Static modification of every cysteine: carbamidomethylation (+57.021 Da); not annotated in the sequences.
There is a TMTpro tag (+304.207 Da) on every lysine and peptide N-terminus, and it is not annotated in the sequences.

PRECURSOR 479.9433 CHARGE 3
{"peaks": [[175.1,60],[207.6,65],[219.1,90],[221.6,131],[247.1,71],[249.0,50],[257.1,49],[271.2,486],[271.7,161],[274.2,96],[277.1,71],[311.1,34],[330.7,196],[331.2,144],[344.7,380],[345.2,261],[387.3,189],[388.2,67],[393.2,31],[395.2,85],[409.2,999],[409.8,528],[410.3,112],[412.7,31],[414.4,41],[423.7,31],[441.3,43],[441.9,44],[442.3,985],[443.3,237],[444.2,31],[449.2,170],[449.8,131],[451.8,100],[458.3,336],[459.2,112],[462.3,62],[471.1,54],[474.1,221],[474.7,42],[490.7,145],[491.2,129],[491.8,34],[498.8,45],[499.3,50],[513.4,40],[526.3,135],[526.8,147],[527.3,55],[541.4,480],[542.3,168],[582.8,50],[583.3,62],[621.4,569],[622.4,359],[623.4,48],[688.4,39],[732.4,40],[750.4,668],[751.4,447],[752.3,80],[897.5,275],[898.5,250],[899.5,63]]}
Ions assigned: 175.1 (y1 +R); 274.2 (y2 +V); 387.3 (y3 +L); 458.3 (y4 +A); 621.4 (y5 +Y); 750.4 (y6 +E); 897.5 (y7 +F); 449.2 (y7(2+)); 498.8 (y8(2+) +V); 442.3 (b1 +H); 221.6 (b1(2+)); 541.4 (b2 +V); 271.2 (b2(2+)); 688.4 (b3 +F); 344.7 (b3(2+)); 409.2 (b4(2+) +E); 490.7 (b5(2+) +Y); 526.3 (b6(2+) +A); 582.8 (b7(2+) +L); 732.4 (y6-18); 513.4 (a2); 474.1 (p-18(3+)); 388.2 (y3 isotope); 443.3 (b1 isotope); 459.2 (y4 isotope); 542.3 (b2 isotope)
Putative peptide: HVFEYALVR, probability 99%
Mass error: -1.4 ppm; Share of listed intensity explained: 62%; Cleavages seen: 8 of 8; Measured neutral mass: 1436.808 Da; Residues the ladder does not order: none

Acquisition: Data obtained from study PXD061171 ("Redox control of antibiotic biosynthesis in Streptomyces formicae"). Derived from Streptomyces formicae. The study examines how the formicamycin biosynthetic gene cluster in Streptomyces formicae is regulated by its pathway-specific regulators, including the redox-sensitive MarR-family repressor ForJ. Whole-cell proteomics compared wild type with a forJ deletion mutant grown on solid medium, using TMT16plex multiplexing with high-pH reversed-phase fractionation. The sample was digested using trypsin. Spectra were acquired by CID fragmentation; the instrument was Orbitrap Eclipse. The fragment scans are low resolution (about ±0.5 m/z).